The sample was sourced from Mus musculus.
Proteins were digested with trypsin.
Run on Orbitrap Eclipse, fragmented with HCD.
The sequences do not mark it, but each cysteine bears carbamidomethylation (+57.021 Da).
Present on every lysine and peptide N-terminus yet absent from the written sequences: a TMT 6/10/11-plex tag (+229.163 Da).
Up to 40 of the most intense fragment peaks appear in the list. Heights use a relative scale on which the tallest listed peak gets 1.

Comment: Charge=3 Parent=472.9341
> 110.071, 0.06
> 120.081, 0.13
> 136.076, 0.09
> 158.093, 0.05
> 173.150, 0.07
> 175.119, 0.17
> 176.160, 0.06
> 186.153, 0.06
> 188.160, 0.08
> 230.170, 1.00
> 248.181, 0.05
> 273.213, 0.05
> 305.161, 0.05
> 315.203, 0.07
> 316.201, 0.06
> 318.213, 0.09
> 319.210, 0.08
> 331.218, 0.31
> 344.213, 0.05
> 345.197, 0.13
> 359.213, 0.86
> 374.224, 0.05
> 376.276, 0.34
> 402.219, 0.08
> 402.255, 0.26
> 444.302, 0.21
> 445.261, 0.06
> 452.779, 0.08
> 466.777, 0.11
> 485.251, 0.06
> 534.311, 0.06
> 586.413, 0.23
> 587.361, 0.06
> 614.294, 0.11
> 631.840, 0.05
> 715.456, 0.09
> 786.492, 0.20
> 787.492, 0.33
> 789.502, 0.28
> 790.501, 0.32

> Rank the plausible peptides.
KTDEYFR (0.98)

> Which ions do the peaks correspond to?
immonium F 120.081 | immonium Y 136.076 | y1-NH3 158.093 | y1 175.119 | whole tag 230.170 | y2-NH3 305.161 | b3(2+) 402.255 | b4(2+) 466.777 | y3 485.251 | y4 614.294

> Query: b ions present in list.
b3 and b4.